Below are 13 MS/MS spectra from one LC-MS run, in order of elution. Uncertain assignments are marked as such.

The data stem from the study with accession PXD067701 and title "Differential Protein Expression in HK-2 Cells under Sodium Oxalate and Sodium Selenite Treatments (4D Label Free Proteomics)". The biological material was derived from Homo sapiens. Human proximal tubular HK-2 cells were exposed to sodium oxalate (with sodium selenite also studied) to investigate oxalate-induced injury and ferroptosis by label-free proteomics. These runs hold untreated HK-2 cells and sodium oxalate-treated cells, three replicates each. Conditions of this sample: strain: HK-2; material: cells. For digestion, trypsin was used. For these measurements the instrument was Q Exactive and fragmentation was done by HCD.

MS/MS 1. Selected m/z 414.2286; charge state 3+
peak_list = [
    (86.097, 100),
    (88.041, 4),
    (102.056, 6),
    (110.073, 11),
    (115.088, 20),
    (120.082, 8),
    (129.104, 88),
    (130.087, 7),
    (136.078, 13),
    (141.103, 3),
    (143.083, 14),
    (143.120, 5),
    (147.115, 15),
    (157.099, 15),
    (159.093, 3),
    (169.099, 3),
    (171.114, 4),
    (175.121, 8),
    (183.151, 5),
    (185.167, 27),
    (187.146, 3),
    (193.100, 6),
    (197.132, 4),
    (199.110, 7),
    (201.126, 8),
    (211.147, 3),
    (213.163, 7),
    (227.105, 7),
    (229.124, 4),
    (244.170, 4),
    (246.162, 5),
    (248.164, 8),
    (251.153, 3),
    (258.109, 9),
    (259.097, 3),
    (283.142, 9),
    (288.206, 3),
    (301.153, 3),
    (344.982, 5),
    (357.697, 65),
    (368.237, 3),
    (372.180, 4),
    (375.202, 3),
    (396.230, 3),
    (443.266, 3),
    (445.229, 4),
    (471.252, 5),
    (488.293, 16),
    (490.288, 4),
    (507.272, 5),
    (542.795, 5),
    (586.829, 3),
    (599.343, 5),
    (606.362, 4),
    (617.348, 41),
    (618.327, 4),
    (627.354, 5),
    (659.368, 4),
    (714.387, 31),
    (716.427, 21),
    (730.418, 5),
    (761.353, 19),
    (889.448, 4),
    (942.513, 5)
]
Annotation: imm(L/I) 86.10, a(2) 129.10, y(6)^2 357.70, y(6) 714.39, int(AA-CO) 115.09, b(2) 157.10, y(1) 147.12, int(AA) 143.08, imm(H) 110.07, y(2) 248.16, int(LS) 201.13, y(1)-NH3 130.09, imm(E) 102.06, int(VA-CO) 143.12, y(9)^2 507.27, y(5) 627.35, y(10)^2 542.80, imm(D) 88.04, int(VA) 171.11, y(4) 490.29, int(HI) 251.15
Top candidate: GVAADLSHIETK
Estimated probability: 99%
Organism: Homo sapiens

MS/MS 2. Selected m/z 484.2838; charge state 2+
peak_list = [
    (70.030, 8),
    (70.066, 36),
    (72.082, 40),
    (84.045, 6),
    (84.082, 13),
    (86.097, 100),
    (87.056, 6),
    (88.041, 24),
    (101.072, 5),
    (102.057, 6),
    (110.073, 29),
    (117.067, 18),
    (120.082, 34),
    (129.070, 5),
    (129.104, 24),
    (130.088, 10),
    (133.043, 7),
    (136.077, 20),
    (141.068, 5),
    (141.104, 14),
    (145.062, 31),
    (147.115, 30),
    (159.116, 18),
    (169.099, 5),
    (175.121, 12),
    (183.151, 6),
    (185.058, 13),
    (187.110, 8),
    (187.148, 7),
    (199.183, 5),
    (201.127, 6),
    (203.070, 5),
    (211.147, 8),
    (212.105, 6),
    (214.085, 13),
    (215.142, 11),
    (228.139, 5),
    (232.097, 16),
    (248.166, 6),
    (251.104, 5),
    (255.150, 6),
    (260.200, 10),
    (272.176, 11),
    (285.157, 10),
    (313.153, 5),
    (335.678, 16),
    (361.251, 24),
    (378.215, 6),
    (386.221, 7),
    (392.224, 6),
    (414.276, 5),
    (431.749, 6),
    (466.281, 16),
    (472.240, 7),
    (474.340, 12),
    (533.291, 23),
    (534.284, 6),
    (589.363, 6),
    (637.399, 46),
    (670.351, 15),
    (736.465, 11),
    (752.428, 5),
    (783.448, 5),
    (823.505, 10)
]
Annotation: imm(L/I) 86.10, y(5) 637.40, imm(V) 72.08, b(2) 145.06, y(1) 147.12, y(1)-H2O 129.10, y(3) 361.25, imm(Y) 136.08, a(2) 117.07, int(SV-CO) 159.12, b(3) 232.10, imm(K-NH3) 84.08, b(3)-H2O 214.09, y(4) 474.34, y(6) 736.47, int(IT) 215.14, y(1)-NH3 130.09, y(7) 823.51, y(2) 260.20, int(SV) 187.11, int(IT-CO) 187.15, b(4)-H2O 313.15, int(SV-H2O) 169.10
Top candidate: SGSVYITLK
Estimated probability: 99%
Organism: Homo sapiens

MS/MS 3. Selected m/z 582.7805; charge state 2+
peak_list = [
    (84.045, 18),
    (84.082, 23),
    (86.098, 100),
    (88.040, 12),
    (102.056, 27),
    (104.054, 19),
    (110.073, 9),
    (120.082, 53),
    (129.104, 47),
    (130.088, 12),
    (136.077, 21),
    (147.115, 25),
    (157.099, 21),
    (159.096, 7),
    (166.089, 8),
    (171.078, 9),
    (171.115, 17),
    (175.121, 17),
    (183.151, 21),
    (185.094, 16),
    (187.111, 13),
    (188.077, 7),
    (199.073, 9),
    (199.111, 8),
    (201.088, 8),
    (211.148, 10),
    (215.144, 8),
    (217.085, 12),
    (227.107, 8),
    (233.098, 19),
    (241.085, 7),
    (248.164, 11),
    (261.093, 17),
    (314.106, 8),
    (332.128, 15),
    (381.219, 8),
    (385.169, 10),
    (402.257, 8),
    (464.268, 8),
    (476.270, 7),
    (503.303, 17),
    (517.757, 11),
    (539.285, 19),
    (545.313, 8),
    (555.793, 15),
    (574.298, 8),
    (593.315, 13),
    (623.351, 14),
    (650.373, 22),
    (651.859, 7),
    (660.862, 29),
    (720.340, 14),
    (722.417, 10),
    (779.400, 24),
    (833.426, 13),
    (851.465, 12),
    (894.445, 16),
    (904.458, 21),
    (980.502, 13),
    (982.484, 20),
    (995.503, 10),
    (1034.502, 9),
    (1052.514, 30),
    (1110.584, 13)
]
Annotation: imm(L/I) 86.10, imm(E) 102.06, y(7) 904.46, a(2) 233.10, imm(M) 104.05, imm(E-H2O) 84.05, b(2) 261.09, y(1) 175.12, b(3) 332.13, y(5) 720.34, y(6) 833.43, imm(W) 159.10
Top candidate: MEALEETWR
Estimated probability: 60%

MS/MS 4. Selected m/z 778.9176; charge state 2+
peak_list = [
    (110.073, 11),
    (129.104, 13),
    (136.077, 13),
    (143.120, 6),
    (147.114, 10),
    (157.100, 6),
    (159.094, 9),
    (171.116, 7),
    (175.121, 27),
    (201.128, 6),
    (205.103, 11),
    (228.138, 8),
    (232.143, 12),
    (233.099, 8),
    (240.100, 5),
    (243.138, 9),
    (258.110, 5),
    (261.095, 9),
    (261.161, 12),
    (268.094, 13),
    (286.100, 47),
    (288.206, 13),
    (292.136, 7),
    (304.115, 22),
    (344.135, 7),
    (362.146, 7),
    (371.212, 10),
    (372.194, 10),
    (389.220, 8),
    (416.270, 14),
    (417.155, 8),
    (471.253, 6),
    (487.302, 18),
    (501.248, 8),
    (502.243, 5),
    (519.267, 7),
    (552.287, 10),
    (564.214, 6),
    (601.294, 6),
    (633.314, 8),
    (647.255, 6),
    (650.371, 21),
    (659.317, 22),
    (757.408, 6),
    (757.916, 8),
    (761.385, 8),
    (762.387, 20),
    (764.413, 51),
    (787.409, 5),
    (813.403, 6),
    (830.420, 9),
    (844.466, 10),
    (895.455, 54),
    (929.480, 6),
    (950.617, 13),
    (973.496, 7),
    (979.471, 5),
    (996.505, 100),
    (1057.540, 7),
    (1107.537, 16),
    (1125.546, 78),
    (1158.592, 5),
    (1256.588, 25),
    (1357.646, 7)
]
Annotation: y(1) 175.12, y(7) 659.32, y(2) 232.14, y(8) 830.42, y(5) 501.25, y(10) 1057.54, b(2) 171.12, y(8)-NH3 813.40, a(2) 143.12, y(9) 929.48, y(11) 1158.59
Top candidate: GIDLTQVK[Carbamyl]GTGPDGR
Estimated probability: 40%

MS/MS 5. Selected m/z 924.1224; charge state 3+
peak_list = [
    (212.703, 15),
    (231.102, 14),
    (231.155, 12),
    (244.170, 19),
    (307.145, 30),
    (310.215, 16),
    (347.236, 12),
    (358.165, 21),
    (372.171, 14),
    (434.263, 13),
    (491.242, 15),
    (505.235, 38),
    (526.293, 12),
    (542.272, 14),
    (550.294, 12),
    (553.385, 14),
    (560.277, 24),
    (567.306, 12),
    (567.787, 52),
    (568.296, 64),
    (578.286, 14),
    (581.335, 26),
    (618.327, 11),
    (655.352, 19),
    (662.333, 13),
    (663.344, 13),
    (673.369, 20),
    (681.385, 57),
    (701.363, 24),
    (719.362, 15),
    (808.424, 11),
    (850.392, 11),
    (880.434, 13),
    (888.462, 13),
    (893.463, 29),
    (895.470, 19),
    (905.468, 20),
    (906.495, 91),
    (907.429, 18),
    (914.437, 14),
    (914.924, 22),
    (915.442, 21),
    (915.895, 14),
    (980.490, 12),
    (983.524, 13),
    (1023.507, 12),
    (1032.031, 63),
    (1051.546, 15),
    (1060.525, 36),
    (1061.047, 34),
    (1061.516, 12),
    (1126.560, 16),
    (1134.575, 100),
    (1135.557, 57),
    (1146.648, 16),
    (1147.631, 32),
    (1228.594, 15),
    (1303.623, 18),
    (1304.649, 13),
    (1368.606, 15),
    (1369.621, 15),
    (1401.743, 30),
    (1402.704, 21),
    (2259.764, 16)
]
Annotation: y(12) 1134.58, y(22)^2 1032.03, y(12)^2 567.79, y(23)^2 1060.53, y(15) 1401.74, y(9) 893.46, y(15)^2 701.36, y(2) 244.17, b(28)-NH3^2 1303.62, y(23)-H2O^2 1051.55, b(14) 1368.61, y(14) 1304.65, y(10) 980.49, y(22)-NH3^2 1023.51
Top candidate: GEQGFMGPPGPQGQPGLPGSPGHATEGPK as its M+1 isotope
Estimated probability: 90%
Organism: Homo sapiens

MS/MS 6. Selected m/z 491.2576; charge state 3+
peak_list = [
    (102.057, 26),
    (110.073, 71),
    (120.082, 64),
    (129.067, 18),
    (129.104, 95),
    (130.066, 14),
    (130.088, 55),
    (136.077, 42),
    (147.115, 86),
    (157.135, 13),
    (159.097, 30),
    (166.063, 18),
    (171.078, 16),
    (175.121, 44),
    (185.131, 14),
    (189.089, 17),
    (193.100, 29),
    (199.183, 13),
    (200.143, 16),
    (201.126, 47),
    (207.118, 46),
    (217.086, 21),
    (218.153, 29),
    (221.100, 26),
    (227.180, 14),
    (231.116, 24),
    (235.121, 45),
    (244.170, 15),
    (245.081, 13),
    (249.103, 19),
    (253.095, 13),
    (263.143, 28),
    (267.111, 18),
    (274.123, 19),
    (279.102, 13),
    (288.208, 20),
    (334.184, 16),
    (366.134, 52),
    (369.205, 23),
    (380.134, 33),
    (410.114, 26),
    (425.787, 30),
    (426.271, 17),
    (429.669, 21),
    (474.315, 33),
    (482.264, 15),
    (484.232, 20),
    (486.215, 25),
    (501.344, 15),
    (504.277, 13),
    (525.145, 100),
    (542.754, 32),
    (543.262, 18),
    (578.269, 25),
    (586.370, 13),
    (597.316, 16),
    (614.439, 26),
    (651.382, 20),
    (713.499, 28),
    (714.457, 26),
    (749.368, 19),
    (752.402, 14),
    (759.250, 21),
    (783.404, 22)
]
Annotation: b(4) 525.15, y(1)-H2O 129.10, y(1) 147.12, imm(H) 110.07, y(1)-NH3 130.09, y(2)-NH3 201.13, b(6)^2 380.13, y(9)^2 474.32, b(9)^2 542.75, y(8)^2 425.79, y(2) 218.15, y(7) 713.50, b(3) 410.11, imm(E) 102.06, y(6) 614.44, b(8)^2 486.22, b(10)^2 578.27, b(7)^2 429.67, b(6) 759.25, y(2)-H2O 200.14, y(5) 501.34
Top candidate: C[Pyro-carbamidomethyl]EHDPHVLLAVAK
Estimated probability: 70%

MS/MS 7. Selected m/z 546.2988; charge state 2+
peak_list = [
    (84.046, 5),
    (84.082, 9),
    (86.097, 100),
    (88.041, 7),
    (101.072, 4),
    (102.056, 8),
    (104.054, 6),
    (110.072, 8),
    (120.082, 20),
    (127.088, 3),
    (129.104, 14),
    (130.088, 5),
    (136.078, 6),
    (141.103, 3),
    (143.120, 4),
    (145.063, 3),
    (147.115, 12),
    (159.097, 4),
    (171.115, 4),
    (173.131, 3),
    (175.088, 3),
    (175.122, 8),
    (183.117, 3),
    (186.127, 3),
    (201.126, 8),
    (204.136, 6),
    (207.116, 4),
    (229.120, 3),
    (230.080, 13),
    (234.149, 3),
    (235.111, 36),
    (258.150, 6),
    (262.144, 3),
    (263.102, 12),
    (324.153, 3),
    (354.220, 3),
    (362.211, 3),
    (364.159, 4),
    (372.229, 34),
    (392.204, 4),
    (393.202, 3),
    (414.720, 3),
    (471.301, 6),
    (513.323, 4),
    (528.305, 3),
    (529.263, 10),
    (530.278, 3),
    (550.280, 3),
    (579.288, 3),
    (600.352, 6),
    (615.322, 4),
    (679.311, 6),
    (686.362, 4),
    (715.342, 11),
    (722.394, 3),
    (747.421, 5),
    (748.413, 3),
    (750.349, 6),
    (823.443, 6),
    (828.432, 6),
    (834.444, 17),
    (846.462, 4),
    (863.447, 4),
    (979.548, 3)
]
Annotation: imm(L/I) 86.10, int(SF) 235.11, y(4) 372.23, imm(F) 120.08, y(8) 834.44, y(1)-H2O 129.10, y(1) 147.12, imm(K-NH3) 84.08, int(IS) 201.13, imm(E) 102.06, b(3) 258.15, y(2) 204.14, y(6) 600.35, y(5) 471.30, y(7) 747.42, imm(E-H2O) 84.05, y(1)-NH3 130.09, int(GI) 171.12, int(GI-CO) 143.12, int(SF-CO) 207.12, int(SFE) 364.16, int(IS-CO) 173.13, y(4)-H2O 354.22, y(2)-H2O 186.13, int(IS-H2O) 183.12, int(EV) 229.12, b(2) 145.06
Top candidate: SGISFEVPAGK
Estimated probability: 99%
Organism: Homo sapiens

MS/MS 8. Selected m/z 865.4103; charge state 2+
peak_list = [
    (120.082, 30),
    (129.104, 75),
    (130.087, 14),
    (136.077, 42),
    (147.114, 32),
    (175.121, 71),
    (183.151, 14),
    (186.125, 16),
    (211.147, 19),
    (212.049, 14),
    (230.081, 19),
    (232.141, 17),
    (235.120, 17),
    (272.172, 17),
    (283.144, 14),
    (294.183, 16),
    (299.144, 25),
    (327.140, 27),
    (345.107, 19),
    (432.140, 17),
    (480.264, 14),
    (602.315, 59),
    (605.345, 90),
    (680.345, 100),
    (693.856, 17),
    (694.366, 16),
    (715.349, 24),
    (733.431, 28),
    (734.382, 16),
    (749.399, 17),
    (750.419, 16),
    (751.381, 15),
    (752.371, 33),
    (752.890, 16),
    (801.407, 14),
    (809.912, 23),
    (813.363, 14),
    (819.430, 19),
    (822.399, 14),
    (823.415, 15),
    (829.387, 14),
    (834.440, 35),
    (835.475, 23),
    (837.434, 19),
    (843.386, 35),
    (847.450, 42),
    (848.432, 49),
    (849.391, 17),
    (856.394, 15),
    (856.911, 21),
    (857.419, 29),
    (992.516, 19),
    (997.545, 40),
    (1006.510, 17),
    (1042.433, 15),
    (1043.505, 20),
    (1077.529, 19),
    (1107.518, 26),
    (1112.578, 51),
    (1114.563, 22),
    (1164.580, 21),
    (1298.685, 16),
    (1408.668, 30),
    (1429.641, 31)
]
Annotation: y(5) 605.35, y(1) 175.12, y(9) 1112.58, imm(Y) 136.08, y(8) 997.55, y(6) 733.43, b(2) 230.08, b(3) 345.11, y(2) 232.14, b(4) 432.14, y(10) 1298.69, prec-H2O^2 856.39
Top candidate: DNDSWDYTKPYLGR
Estimated probability: 99%
Organism: Homo sapiens

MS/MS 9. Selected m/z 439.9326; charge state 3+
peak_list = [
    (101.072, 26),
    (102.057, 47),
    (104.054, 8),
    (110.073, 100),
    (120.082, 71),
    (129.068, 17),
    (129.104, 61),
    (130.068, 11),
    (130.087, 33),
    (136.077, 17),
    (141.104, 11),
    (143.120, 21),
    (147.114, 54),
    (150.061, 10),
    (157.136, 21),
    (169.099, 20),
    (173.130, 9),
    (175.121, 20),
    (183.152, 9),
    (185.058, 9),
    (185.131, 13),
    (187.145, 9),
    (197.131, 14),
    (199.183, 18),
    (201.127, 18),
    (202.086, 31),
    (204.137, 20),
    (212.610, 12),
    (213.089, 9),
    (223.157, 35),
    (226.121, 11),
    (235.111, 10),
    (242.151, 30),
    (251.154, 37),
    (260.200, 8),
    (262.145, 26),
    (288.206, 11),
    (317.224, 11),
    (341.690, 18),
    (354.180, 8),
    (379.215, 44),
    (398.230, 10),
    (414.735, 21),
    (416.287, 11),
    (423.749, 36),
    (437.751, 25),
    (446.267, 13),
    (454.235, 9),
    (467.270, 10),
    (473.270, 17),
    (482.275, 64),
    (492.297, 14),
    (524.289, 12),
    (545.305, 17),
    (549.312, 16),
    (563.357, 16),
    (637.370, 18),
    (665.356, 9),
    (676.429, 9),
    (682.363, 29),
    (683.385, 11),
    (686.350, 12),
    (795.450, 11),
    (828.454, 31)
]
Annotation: imm(H) 110.07, y(8)^2 482.28, imm(E) 102.06, b(3) 242.15, y(5) 682.36, a(2) 101.07, y(1) 175.12, y(5)^2 341.69, b(2) 129.07, y(4) 545.31, y(8)-H2O^2 473.27, y(6) 795.45, y(2) 288.21, y(6)^2 398.23
Top candidate: GALLPAIHEQLR
Estimated probability: 99%
Organism: Homo sapiens

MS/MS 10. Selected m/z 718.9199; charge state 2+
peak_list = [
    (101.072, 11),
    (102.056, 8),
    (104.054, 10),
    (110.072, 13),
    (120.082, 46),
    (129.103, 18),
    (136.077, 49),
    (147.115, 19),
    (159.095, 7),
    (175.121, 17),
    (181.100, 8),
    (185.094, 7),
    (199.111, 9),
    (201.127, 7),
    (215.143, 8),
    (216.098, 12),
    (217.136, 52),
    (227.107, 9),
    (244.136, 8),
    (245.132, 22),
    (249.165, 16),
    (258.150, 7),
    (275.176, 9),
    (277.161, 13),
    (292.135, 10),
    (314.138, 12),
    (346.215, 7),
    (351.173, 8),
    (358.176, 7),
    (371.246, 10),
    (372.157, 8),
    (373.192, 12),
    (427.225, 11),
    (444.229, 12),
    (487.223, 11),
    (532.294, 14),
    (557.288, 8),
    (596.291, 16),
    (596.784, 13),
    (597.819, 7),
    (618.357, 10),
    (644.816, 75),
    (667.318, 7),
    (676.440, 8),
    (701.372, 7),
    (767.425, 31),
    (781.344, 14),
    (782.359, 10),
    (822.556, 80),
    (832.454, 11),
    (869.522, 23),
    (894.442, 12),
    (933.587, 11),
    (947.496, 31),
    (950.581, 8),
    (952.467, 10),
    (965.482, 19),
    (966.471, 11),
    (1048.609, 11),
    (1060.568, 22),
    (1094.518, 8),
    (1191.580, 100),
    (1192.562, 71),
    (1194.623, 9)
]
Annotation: y(8) 822.56, y(1) 147.12, y(1)-H2O 129.10, imm(Q) 101.07, y(9)-NH3 933.59, b(5) 487.22, imm(E) 102.06, b(4) 358.18
Top candidate: SGVNEQPPVVLAVK
Estimated probability: 45%

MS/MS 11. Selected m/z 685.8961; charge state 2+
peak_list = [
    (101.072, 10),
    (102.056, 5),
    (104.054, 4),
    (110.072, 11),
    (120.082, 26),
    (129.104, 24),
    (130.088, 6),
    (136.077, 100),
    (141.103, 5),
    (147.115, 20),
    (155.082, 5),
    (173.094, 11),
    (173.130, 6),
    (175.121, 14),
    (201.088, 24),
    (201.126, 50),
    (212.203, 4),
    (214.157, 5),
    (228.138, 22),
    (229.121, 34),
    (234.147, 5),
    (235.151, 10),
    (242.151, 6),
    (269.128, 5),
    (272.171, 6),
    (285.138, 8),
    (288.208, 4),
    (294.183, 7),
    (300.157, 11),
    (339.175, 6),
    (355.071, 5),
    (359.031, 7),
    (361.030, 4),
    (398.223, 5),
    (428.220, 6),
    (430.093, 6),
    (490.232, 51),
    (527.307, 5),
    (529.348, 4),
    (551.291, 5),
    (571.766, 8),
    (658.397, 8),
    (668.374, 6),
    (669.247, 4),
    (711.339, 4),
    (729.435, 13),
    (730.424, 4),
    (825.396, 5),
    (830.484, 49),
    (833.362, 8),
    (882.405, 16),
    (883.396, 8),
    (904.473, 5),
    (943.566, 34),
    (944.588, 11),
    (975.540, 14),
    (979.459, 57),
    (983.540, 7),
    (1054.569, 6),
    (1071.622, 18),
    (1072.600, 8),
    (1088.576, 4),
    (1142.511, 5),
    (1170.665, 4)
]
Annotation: y(7) 830.48, y(8) 943.57, b(2) 201.09, y(9) 1071.62, y(1) 175.12, y(6) 729.44, b(3) 300.16, a(2) 173.09, imm(Q) 101.07, y(5) 658.40, b(4) 428.22, y(9)-H2O^2 527.31, imm(E) 102.06, b(8)-NH3 825.40, y(2) 288.21, y(4) 529.35
Top candidate: AEVQITAEQLLR
Estimated probability: 99%
Organism: Homo sapiens

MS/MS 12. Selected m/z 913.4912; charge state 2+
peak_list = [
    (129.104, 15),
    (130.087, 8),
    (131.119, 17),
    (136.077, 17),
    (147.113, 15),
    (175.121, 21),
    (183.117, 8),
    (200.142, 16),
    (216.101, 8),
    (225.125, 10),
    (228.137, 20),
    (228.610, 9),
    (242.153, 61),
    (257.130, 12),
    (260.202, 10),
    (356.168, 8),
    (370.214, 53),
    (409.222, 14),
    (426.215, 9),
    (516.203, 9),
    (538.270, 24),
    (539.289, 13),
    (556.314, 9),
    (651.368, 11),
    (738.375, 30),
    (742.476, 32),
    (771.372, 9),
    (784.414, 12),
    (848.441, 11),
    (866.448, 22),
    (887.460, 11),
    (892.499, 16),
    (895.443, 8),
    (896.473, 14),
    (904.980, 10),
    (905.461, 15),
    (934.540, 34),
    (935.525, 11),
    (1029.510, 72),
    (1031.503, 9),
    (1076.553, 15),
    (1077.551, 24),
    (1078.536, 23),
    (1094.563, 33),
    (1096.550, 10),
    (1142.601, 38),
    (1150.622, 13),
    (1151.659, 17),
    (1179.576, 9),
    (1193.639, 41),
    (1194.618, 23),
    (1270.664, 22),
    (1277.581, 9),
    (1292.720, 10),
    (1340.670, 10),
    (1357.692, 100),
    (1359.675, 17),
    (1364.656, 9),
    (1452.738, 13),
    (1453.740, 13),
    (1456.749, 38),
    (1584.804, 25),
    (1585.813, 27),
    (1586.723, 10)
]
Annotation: y(11) 1357.69, y(8) 1029.51, b(2) 242.15, b(3) 370.21, y(9) 1142.60, y(12) 1456.75, y(6) 738.38, y(13) iso1 1585.81, y(13) 1584.80, y(4) 538.27, y(7) 866.45, y(10) 1270.66, y(1) 175.12, int(QV) 228.14, imm(Y) 136.08, int(QV-CO) 200.14, y(3) 409.22, b(5)-NH3 539.29, y(13)-NH3^2 784.41, int(QQ) 257.13, y(7)-H2O 848.44, prec-NH3^2 904.98, y(11)-NH3 1340.67, b(2)-NH3 225.13, b(5) 556.31, int(SQ) 216.10
Top candidate: LQQVSQIYQSIEFSR
Estimated probability: 99%
Organism: Homo sapiens

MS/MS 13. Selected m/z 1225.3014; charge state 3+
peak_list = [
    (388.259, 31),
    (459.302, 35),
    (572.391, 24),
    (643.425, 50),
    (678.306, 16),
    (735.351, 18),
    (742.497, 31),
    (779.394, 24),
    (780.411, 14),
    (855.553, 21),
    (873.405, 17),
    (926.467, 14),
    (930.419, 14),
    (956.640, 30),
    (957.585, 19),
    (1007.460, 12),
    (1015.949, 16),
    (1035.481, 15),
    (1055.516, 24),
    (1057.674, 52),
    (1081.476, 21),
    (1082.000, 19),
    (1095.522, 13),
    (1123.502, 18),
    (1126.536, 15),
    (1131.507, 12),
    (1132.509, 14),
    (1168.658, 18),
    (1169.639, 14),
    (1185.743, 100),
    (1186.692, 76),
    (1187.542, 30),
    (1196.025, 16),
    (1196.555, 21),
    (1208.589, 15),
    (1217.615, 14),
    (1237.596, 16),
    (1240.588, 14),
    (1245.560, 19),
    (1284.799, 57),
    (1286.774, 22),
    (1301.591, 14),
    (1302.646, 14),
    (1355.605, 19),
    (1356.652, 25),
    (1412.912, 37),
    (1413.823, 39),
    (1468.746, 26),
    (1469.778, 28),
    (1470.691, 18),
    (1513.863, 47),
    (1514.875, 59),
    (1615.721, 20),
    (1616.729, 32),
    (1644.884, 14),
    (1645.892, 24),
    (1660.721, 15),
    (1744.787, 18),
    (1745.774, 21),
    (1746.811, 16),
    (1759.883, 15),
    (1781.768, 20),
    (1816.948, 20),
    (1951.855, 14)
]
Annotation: y(12) 1185.74, y(13) 1284.80, y(11) 1057.67, y(7) 643.43, y(5) 459.30, y(8) 742.50, y(4) 388.26, y(10) 956.64, y(6) 572.39, b(9) 1055.52, b(7) 779.39, y(9) 855.55, b(12) 1355.61, b(15) 1744.79, b(12)^2 678.31, b(10) 1126.54, b(8) 926.47, y(23)^2 1217.62, b(11) 1240.59, b(20)^2 1131.51
Top candidate: GMKPHDIFEANDLFENGNMTQVQTTLVALAGLAK
Estimated probability: 90%
Organism: Homo sapiens